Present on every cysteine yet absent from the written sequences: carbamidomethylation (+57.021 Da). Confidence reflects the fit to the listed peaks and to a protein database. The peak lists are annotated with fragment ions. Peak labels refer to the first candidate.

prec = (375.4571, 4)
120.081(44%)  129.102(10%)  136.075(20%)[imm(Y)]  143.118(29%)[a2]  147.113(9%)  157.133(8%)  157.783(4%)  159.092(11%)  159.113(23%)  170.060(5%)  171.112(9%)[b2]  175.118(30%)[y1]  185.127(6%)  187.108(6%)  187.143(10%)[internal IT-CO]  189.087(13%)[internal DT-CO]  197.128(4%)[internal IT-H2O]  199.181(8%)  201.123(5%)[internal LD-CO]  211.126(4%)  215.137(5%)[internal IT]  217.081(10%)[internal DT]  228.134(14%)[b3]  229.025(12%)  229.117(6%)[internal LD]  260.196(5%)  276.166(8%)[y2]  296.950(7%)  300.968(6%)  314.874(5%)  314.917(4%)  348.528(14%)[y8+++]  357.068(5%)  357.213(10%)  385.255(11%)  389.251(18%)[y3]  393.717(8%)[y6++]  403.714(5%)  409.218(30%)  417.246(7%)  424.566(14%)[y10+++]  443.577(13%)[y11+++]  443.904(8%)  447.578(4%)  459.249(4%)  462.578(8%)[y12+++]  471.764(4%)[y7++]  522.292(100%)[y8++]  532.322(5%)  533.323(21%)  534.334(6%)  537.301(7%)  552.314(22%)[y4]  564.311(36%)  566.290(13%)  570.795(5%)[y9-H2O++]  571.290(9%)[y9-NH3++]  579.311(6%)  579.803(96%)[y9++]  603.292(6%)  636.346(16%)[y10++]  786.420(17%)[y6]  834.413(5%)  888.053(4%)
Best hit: LGGLDTRPHYITR [almost certain]
Mods: none
Chemical formula: C66H107N21O19
Calculated monoisotopic mass: 1497.8052 Da
Precursor mass error: -3.9 ppm
Bond coverage: 11 of 12
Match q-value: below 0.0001
Species: Homo sapiens
Measured neutral mass: 1497.799 Da
Order not fixed by the main ion series: P8-H9

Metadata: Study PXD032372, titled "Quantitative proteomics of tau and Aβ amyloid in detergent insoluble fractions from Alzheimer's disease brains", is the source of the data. Sample organism: Homo sapiens. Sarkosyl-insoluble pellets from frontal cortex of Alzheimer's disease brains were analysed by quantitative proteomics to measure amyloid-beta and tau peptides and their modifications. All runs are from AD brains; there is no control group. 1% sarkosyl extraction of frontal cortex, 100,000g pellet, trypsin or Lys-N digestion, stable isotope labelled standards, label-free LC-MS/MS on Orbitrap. Recorded for this sample: material: frontal cortex; clinical group: Alzheimer's disease. Enzyme: trypsin. Spectra were acquired by HCD fragmentation; the instrument was Orbitrap Eclipse.